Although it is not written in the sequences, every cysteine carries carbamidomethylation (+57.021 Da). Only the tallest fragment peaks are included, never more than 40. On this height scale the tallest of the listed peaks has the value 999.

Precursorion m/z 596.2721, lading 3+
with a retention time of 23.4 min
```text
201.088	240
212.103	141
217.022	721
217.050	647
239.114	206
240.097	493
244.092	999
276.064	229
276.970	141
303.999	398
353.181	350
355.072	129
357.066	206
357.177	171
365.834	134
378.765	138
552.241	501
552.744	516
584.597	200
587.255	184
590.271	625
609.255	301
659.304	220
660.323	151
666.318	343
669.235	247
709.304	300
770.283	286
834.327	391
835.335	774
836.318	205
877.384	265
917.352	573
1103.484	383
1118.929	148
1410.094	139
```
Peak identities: 659.30 = y(6) | 877.38 = y(8) +SM | 1103.48 = y(10) +PE | 552.24 = y(10)++ | 609.26 = y(11)++ +N | 709.30 = y(13)++ +AE | 239.11 = b(2)-H2O | 240.10 = b(2)-NH3 | 353.18 = b(3)-NH3 | 666.32 = b(6)-H2O | 590.27 = p-H2O+++ | 552.74 = y(10)++ iso1
Best candidate: QQIAENPESMHSSSNK (0.90)
Mods: none; Chemical formula: C71H115N23O29S; Theoretical neutral mass: 1785.7952 Da; Protein match: RAB23, member RAS onco family (RAB23, A0AAA9SLN0); Taxon: Bos taurus

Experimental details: Source species: Bos taurus. Sample conditions: material: hypothalamic arcuate nucleus. Digestion: trypsin. Fragmentation: HCD; instrument: Q Exactive HF.